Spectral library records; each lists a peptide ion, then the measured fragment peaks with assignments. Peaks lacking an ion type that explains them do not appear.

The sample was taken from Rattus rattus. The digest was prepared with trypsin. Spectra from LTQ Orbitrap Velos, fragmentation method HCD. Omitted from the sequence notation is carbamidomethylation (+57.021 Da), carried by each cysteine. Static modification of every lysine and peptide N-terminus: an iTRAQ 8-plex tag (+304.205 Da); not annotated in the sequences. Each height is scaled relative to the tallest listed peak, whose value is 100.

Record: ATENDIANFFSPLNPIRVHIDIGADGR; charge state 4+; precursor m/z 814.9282
(110.071) 5 = immonium H
(157.097) 4 = SP-CO internal
(158.092) 4 = y1-NH3
(175.119) 8 = y1
(183.149) 8 = PL-CO internal
(185.094) 2 = SP internal
(186.088) 7 = AN internal
(211.144) 4 = PL internal
(215.114) 4 = y2-NH3
(230.077) 4 = ND internal
(231.097) 3 = TE internal
(232.140) 100 = y2
(234.124) 8 = NF-CO internal
(235.108) 3 = FS internal
(262.119) 4 = NF internal
(305.209) 3 = tag ion
(325.188) 7 = PLN internal
(329.157) 5 = y3-H2O
(330.140) 4 = y3-NH3
(333.158) 3 = ANF internal
(347.167) 13 = y3
(359.121) 2 = END internal
(376.247) 26 = b1
(418.208) 20 = y4
(459.285) 4 = b2-H2O
(460.168) 4 = TEND internal
(475.220) 4 = y5
(477.295) 10 = b2
(570.298) 2 = y6-H2O
(588.311) 40 = y6
(606.338) 12 = b3
(701.383) 4 = y13-NH3 2+
(703.339) 7 = y7
(709.894) 8 = y13 2+
(720.379) 7 = b4
(758.416) 2 = y14-NH3 2+
(758.916) 3 = y14-NH3 2+ isotope
(766.916) 6 = y14 2+
(817.388) 3 = b5-H2O
(823.466) 4 = y15 2+
(835.408) 98 = b5
(871.988) 19 = y16 2+
(906.999) 2 = y17-NH3 2+
(915.504) 19 = y17 2+
(948.493) 16 = b6
(953.476) 3 = y9
(980.540) 3 = y18-NH3 2+
(981.028) 2 = y18-NH3 2+ isotope
(989.037) 11 = y18 2+
(989.543) 16 = y18 2+ isotope
(1019.529) 15 = b7
(1052.556) 2 = y10
(1053.554) 3 = y19-H2O 2+
(1062.558) 3 = y19 2+
(1133.575) 14 = b8
(1155.128) 3 = y21 2+
How sure: 0.99

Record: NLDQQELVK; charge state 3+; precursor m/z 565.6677
(101.071) 16 = immonium Q
(102.055) 12 = immonium E
(305.209) 17 = tag ion
(391.257) 5 = a1
(419.253) 100 = b1
(451.315) 93 = y1
(504.342) 16 = a2
(532.336) 35 = b2
(550.383) 34 = y2
(630.335) 6 = b3-NH3
(647.363) 70 = b3
(663.468) 10 = y3
(747.429) 4 = a4
(775.423) 22 = b4
(875.485) 3 = a5
(903.480) 12 = b5
(1004.531) 3 = a6
(1015.503) 2 = b6-NH3
(1032.524) 11 = b6
How sure: 0.99

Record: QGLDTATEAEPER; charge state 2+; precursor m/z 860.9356
(102.055) 11 = immonium E
(112.087) 13 = immonium R-NH3
(157.108) 5 = y1-H2O
(158.093) 21 = y1-NH3
(175.119) 100 = y1
(284.125) 11 = ATE-H2O internal
(286.138) 4 = GLD internal
(287.136) 14 = y2-NH3
(302.135) 10 = ATE internal
(304.163) 5 = y2
(305.211) 5 = tag ion
(384.189) 43 = y3-NH3
(401.215) 53 = y3
(405.275) 7 = a1
(433.270) 26 = b1
(490.289) 11 = b2
(601.297) 15 = y5
(718.405) 8 = b4
(1003.474) 5 = y9
How sure: 0.99

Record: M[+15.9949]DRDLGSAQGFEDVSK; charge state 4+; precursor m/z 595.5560
(101.071) 3 = immonium Q
(102.055) 5 = immonium E
(177.102) 11 = GF-CO internal
(187.108) 9 = VS internal
(205.097) 7 = GF internal
(215.103) 1 = DV internal
(227.066) 5 = ED-H2O internal
(245.077) 5 = ED internal
(269.677) 6 = y2 2+
(277.118) 4 = FE internal
(305.209) 4 = tag ion
(319.211) 2 = y3 2+
(334.140) 2 = GFE internal
(392.145) 5 = FED internal
(419.703) 3 = b4 2+
(449.166) 4 = GFED internal
(451.314) 34 = y1
(452.249) 1 = b1
(476.244) 3 = b5 2+
(503.270) 2 = b2-CH4SO
(504.757) 4 = b6 2+
(520.335) 2 = y2-H2O
(538.346) 100 = y2
(548.273) 14 = b7 2+
(567.271) 4 = b2
(574.785) 7 = b8-H2O 2+
(583.790) 21 = b8 2+
(637.415) 12 = y3
(638.814) 2 = b9-H2O 2+
(647.820) 41 = b9 2+
(667.323) 3 = b10-H2O 2+
(667.820) 9 = b10-NH3 2+
(676.330) 80 = b10 2+
(741.352) 4 = b11-NH3 2+
(749.865) 16 = b11 2+
(752.442) 15 = y4
(774.397) 2 = b4-CH4SO
(814.386) 10 = b12 2+
(838.396) 3 = b4
(862.897) 4 = b13-H2O 2+
(871.899) 58 = b13 2+
(881.486) 6 = y5
(921.432) 2 = b14 2+
(1166.578) 1 = b8
How sure: 0.99

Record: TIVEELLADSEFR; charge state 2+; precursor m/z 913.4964
(102.055) 22 = immonium E
(112.087) 17 = immonium R-NH3
(157.107) 6 = y1-H2O
(158.092) 62 = y1-NH3
(175.119) 100 = y1
(256.092) 13 = ADS-H2O internal
(274.103) 9 = ADS internal
(300.155) 12 = LAD internal
(305.160) 55 = y2-NH3
(305.206) 7 = tag ion
(314.097) 15 = DSE-H2O internal
(322.187) 99 = y2
(332.107) 6 = DSE internal
(340.150) 6 = VEE-H2O internal
(342.202) 9 = IVE internal
(354.166) 16 = EEL-H2O internal
(358.161) 38 = VEE internal
(372.176) 19 = EEL internal
(406.256) 41 = b1
(471.244) 10 = IVEE internal
(491.346) 10 = a2
(501.331) 13 = b2-H2O
(519.341) 25 = b2
(538.261) 47 = y4
(590.413) 5 = a3
(618.409) 14 = b3
(747.452) 12 = b4
(876.497) 10 = b5
How sure: 0.99